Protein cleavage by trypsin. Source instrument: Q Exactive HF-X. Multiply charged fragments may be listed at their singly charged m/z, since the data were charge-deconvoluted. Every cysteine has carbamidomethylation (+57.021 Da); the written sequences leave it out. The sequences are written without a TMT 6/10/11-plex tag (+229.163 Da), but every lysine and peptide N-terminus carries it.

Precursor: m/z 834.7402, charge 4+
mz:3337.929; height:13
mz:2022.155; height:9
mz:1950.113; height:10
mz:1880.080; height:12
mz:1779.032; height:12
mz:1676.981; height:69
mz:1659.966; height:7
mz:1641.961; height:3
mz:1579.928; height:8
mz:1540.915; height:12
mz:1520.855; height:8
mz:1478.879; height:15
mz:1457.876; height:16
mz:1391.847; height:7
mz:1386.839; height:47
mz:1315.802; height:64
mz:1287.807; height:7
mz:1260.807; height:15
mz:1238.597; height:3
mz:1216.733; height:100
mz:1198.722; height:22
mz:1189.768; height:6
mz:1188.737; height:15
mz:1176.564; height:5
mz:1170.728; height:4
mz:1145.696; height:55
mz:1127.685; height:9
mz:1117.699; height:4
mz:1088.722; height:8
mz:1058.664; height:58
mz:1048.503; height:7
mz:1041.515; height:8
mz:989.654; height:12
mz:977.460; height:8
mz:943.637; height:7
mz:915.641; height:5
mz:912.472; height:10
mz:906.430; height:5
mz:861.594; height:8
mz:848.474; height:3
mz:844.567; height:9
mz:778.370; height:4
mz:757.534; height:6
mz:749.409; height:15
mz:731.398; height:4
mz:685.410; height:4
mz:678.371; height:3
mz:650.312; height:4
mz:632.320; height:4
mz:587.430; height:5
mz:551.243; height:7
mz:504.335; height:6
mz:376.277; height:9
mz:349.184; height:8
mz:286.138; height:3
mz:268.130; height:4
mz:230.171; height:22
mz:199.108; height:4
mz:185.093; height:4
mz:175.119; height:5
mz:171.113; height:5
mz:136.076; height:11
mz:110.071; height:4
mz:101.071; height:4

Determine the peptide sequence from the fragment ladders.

The precursor is at m/z 834.7402, its charge is 4+, and its neutral mass is 3334.932 Da.

y series, reading in from the C-terminus, initial value water plus a proton (19.018):
y1 376.277: +357.259 = K(+229.16)
y2 504.335: +128.058 = Q
y3 861.594: +357.259 = K(+229.16)
y4 989.654: +128.060 = Q
y5 1088.722: +99.068 = V
y6 1189.768: +101.046 = T
y7 1260.807: +71.039 = A
y8 1391.847: +131.040 = M
y9 1478.879: +87.032 = S
y10 1579.928: +101.049 = T
y11 1676.981: +97.053 = P
y ion 1950.113: +273.132 = a gap, perhaps C(+57.02) + L/I
Mass difference, last y ion to MH+: 1385.83 = residues not identified by this step

Stepping through the b ions from the N-terminus, beginning from a proton (1.007):
b1 587.430: +586.423 = K(+229.16) with the terminal +229.16
b3 757.534: +170.104 = a gap, perhaps A + V, or G + L/I
b4 844.567: +87.033 = S
b5 943.637: +99.070 = V
b6 1058.664: +115.027 = D
b7 1145.696: +87.032 = S
b8 1216.733: +71.037 = A
b9 1315.802: +99.069 = V
b10 1386.839: +71.037 = A
b11 1457.876: +71.037 = A
b13 1659.966: +202.090 = a gap, perhaps A + M, or T + T

So far the sequence reads K<170.104>SVDSAVAA<202.090>PTSMATVQKQK, with masses in place of the unread parts.

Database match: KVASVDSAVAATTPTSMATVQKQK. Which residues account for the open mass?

- VA: calculated 170.106, observed 170.104
- TT: calculated 202.095, observed 202.090
Total: 3334.931 Da calculated, 3334.932 Da from the precursor.

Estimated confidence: 0.99
Fragment matches: [(376.28, "y1 +K"), (504.34, "y2 +Q"), (861.59, "y3 +K"), (989.65, "y4 +Q"), (1088.72, "y5 +V"), (1189.77, "y6 +T"), (1260.81, "y7 +A"), (1391.85, "y8 +M"), (1478.88, "y9 +S"), (1579.93, "y10 +T"), (1676.98, "y11 +P"), (1950.11, "y14 +ATT"), (587.43, "b1 +K"), (757.53, "b3 +VA"), (844.57, "b4 +S"), (943.64, "b5 +V"), (1058.66, "b6 +D"), (1145.70, "b7 +S"), (1216.73, "b8 +A"), (1315.80, "b9 +V"), (1386.84, "b10 +A"), (1457.88, "b11 +A"), (1659.97, "b13 +TT"), (1127.69, "b7-H2O"), (1198.72, "b8-H2O"), (685.41, "b10-NH3 2+"), (1540.92, "b12-H2O"), (1641.96, "b13-H2O"), (915.64, "a5"), (1117.70, "a7"), (1188.74, "a8"), (1287.81, "a9"), (171.11, "internal-VA"), (199.11, "internal-TP"), (268.13, "internal-PTS-H2O"), (286.14, "internal-PTS"), (101.07, "imm(Q)"), (230.17, "cleaved tag")]